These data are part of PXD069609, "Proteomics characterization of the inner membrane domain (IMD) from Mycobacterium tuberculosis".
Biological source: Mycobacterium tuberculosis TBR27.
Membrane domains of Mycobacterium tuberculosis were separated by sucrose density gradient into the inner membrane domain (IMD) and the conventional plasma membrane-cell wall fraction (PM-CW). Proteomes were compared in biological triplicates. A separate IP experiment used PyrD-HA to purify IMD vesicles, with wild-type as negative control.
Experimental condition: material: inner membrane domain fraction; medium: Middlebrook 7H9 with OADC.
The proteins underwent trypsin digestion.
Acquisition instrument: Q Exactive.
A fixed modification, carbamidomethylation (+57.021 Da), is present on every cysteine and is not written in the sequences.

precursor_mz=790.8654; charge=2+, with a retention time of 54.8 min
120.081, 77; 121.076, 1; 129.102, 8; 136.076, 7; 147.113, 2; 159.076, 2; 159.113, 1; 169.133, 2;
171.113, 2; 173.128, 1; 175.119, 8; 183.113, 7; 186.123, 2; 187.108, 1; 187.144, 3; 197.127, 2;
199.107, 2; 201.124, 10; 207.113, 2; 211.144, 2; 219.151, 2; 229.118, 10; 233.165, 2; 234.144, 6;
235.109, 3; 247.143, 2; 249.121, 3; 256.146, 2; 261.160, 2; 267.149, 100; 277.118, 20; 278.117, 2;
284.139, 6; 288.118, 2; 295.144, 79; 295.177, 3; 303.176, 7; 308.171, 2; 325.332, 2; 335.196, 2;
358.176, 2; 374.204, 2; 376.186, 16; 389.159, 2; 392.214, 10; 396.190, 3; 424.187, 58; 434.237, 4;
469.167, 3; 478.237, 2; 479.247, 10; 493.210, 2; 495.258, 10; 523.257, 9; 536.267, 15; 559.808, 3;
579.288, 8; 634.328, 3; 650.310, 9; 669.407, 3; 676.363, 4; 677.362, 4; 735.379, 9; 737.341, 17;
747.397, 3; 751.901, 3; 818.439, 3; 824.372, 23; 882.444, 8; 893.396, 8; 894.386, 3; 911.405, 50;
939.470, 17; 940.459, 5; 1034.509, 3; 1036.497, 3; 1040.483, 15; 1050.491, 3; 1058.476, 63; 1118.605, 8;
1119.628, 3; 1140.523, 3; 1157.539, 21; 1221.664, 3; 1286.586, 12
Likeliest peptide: FFEVFSSSNGSGTSK (secure)
Modified residues: none
Chemical formula: C70H101N17O25
Calculated mass: 1579.7155 Da
Mass error: +0.5 ppm
Share of listed intensity explained: 78%
Bonds covered: 13 of 14
Protein: Phthioceranic/hydroxyphthioceranic acid synthase (pks2, P9WQE9)
Measured neutral mass: 1579.716 Da
Order taken from the database: none
Identified fragments:
y1	147.113
y2	234.144
y3	335.196
y4	392.214
y5	479.247
y6	536.267
y7	650.310
y8	737.341
y9	824.372
y10	911.405
y11	1058.476
y12	1157.539
y13	1286.586
b2	295.144
b3	424.187
b4	523.257
y1-18	129.102
y4-18	374.204
y10-18	893.396
y10-17	894.386
y12-17	1140.523
a2	267.149
a3	396.190
a4	495.258
internal GT	159.076
internal EV-28	201.124
internal FS-28	207.113
internal VF-28	219.151
internal EV	229.118
internal FS	235.109
internal VF	247.143
internal FE-28	249.121
internal FE	277.118
internal FEV-18	358.176
internal FEV	376.186
immonium F	120.081
internal FE M+1	278.117